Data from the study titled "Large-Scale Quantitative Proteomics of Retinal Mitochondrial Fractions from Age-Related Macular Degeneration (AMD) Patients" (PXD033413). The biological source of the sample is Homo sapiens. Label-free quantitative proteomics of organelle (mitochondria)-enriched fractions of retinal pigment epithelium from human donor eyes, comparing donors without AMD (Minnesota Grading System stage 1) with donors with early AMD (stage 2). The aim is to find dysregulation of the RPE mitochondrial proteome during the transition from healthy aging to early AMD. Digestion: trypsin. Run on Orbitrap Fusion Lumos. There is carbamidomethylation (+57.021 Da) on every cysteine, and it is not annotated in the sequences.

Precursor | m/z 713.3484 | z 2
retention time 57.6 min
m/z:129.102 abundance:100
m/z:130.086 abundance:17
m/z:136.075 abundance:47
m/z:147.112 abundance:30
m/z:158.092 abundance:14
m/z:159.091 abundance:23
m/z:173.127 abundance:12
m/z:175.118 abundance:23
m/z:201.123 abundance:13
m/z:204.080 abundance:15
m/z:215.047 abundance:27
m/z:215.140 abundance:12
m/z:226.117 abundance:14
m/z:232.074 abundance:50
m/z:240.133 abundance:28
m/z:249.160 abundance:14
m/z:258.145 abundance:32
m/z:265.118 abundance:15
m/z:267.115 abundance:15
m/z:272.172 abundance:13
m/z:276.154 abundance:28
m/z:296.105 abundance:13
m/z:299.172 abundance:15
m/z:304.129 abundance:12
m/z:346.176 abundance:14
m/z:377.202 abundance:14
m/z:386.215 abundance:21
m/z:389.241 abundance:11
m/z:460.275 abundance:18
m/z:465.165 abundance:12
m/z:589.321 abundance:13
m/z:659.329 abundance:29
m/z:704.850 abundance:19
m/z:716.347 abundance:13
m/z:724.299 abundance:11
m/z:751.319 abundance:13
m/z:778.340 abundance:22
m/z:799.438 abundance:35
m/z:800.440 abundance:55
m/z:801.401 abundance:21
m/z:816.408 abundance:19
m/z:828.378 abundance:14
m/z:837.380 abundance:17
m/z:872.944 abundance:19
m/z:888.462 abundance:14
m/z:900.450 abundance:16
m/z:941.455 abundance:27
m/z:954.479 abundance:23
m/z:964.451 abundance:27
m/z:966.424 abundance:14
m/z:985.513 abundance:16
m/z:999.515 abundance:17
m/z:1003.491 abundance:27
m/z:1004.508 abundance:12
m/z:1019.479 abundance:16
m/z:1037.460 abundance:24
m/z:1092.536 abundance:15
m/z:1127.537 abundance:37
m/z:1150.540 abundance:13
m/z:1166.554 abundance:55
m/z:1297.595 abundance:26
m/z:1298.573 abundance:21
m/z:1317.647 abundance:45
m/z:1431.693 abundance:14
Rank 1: KMYDDAIEAIEK
ID confidence: firm
PTMs: none
Formula: C62H100N14O22S
Calculated mass: 1424.6857 Da
Taxon: Homo sapiens
Observed mass: 1424.682 Da
Residues the ladder does not order: D5-A6
Matched peaks:
ion	m/z
y1	147.112
y2	276.154
y3	389.241
y4	460.275
y5	589.321
y8	888.462
y9	1003.491
y10	1166.554
y11	1297.595
b6	724.299
b7	837.380
b8	966.424
b9	1037.460
b10	1150.540
y1-H2O	129.102
y1-NH3	130.086
y2-H2O	258.145
immonium Y	136.075